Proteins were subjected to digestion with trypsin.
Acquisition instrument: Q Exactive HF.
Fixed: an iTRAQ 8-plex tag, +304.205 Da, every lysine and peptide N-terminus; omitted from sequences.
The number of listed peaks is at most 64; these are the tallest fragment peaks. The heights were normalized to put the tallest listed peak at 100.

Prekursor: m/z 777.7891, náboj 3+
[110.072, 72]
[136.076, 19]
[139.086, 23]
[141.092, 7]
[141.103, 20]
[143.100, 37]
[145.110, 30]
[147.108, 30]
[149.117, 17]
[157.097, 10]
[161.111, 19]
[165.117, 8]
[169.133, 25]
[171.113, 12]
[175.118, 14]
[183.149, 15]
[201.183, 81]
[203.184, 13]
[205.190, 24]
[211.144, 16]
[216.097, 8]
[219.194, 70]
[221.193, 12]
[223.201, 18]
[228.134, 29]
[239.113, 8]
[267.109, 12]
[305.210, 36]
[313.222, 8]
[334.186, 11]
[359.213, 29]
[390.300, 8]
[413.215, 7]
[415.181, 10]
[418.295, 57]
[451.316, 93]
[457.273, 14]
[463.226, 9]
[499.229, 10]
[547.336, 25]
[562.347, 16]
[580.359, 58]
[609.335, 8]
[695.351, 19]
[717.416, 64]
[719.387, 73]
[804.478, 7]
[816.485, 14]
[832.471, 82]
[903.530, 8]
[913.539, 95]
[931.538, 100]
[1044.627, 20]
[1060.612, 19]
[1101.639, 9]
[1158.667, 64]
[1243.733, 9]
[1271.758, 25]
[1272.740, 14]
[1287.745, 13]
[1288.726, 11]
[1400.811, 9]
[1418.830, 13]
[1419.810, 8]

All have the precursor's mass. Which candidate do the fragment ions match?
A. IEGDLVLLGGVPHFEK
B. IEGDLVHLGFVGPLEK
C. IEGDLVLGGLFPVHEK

Answer C: IEGDLVLGGLFPVHEK. Matched b and y ions per candidate: 12 for A, 8 for B and 20 for C.

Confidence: 99%
Peak identities: y1 at 451.316; y2 at 580.359; y3 at 717.416; y3++ at 359.213; y4 at 816.485; y5 at 913.539; y5++ at 457.273; y6 at 1060.612; y9 at 1287.745; y10 at 1400.811; b1 at 418.295; b2 at 547.336; b4 at 719.387; b5 at 832.471; b6 at 931.538; b7 at 1044.627; b8 at 1101.639; b9 at 1158.667; b10 at 1271.758; b11 at 1418.830; y2-H2O at 562.347; a1 at 390.300; a5 at 804.478; internal LG at 171.113; internal LGG at 228.134; internal HE-CO at 239.113; internal HE at 267.109; internal PVH at 334.186; internal EGDL at 415.181; internal PVHE at 463.226; H immonium at 110.072; whole tag at 305.210